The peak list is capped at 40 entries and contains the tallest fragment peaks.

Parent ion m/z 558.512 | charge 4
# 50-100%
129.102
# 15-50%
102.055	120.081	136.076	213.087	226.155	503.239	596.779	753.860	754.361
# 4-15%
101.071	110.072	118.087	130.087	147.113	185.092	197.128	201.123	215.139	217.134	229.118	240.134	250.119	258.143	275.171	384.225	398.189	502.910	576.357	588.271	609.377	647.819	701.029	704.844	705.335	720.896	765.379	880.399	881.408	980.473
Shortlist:
1. NYKVEEEFPDLSKHNNHM | low
Marked peaks: 102.055 is Imm-E | 110.072 is Imm-H | 120.081 is Imm-F | 136.076 is Imm-Y | 250.119 is a2 | 398.189 is y10^3 | 588.271 is y10-NH3^2 | 596.779 is y10^2 | 980.473 is y8

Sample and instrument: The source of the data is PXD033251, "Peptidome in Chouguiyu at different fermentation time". Material from Siniperca chuatsi was analysed. Recorded for this sample: material: fermented fish (Chouguiyu); treatment: spontaneous fermentation; time: 8 days fermentation; extract: peptide extract (0.01 M HCl, ethanol deproteinised). The analysis was done without digesting the sample with a protease. The measurements used Q Exactive HF as the mass spectrometer and HCD for fragmentation.